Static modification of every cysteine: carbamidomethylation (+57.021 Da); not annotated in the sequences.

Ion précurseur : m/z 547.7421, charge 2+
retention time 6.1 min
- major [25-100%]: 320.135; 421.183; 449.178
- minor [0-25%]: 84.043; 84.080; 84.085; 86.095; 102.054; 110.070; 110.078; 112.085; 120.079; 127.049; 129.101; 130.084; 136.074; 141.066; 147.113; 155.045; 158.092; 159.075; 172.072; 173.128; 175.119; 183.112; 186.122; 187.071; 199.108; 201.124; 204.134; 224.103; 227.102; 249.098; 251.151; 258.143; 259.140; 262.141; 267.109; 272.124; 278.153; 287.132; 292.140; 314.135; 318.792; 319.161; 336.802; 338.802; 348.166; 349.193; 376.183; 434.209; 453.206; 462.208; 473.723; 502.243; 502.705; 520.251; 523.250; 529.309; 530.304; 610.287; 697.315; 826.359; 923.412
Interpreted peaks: imm. E-18 = 84.04, imm. K-17 = 84.08, imm. E = 102.05, imm. F = 120.08, y(1)-17 = 130.08, y(1) = 147.11, b(2)-17 = 155.05, b(2) = 172.07, y(2) = 262.14, y(3) = 376.18, y(8)-18^2 = 453.21, y(8)^2 = 462.21, y(4) = 523.25, y(5) = 610.29, y(6) = 697.32, y(7) = 826.36, y(8) = 923.41
Candidates, best first:
  GNPESSFNDK, 90%
Modifications: none; Monoisotopic mass: 1093.4676 Da; Precursor error: +1.9 ppm; Bond coverage: 8 of 9; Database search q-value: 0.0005; From protein: Cytochrome P450 2D26 (Cyp2d26, Q8CIM7); Residues: 287-296; Observed mass: 1093.470 Da; Stretches of unproven order: G1-N2

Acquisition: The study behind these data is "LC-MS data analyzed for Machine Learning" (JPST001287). Organism of origin: Mus musculus. Recorded for this sample: strain: C57BL/6; material: liver; health: healthy adult male; extract: tryptic and Lys-C peptides. The proteins were cleaved with trypsin. Acquisition was done on Q Exactive.